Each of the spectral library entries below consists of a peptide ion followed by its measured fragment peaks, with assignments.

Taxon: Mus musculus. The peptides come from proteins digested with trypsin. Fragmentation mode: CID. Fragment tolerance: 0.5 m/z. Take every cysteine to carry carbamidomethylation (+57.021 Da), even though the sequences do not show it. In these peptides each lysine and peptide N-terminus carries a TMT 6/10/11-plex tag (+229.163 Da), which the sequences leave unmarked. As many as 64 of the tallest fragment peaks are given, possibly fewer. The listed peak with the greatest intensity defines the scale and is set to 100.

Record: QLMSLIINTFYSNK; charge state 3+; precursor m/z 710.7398
376.28 11 y1
458.36 11 b6++
473.20 3
485.94 5
490.27 17 y2
491.28 3 y2 M+1
495.01 4
514.91 11 b7++
542.77 3
543.42 4
547.20 4
551.92 4 y7++
560.20 5 y3-NH3
577.22 31 y3
578.35 4 y3 M+1
596.70 23
597.76 4
599.20 3
608.49 5 y8++
613.42 24 b9-H2O++
622.46 41 b9++
646.27 32
654.09 3
673.77 6
682.04 4
684.44 10
686.23 6
687.01 100 b10-H2O++
689.16 3 b4
690.06 13
692.18 3
693.10 14
696.06 38 b10++
699.06 36
701.62 7
704.67 25 precursor-H2O+++
722.22 5 y4-H2O
723.36 9 y4-NH3
740.24 46 y4
741.38 7 y4 M+1
761.72 10
768.25 6
769.08 7
777.50 42 b11++
793.85 7
802.62 7
812.00 7
820.71 13 b12++
821.54 14
836.38 3
861.54 4
869.05 6
877.97 3
887.22 10 y5 or y13++
888.30 3
915.35 12 b6
916.48 3 b6 M+1
930.24 3
988.33 3 y6
1028.47 9 b7
1085.34 3
1093.45 4
1142.42 3 b8
1192.46 4
Confidence in the match: near certain

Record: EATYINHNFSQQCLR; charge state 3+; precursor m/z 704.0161
404.31 2
430.64 2
515.71 7
520.62 2
529.62 11 b7++
530.23 3
531.13 3
563.89 2
572.58 5
576.00 4
578.17 8
586.59 29
587.42 5
595.13 14 y9++
619.95 4
626.34 3
627.43 2
635.10 3
637.81 3
643.57 3
644.23 3
644.85 2
646.14 4
646.76 2
651.47 5
652.18 8
653.08 3
655.16 3
658.32 2
660.32 20 b9++
667.98 4
668.84 4
672.04 2
673.86 3
677.25 4
682.23 11
685.86 5
686.57 10
689.20 6
692.41 39
693.99 12
695.14 15 b10-H2O++ or b10-NH3++
696.40 5
698.20 100 precursor-H2O+++
699.23 4
749.86 2
758.07 2
758.81 4
762.68 2
776.42 2
791.22 16 y6
792.19 2 y6 M+1
807.46 11 b5
823.84 3
831.64 4
866.36 4
911.86 3
921.41 18 b6
922.35 2 b6 M+1
938.41 23 y7
968.42 5
976.82 2
1052.23 20 y8
1053.41 4 y8 M+1
Confidence in the match: near certain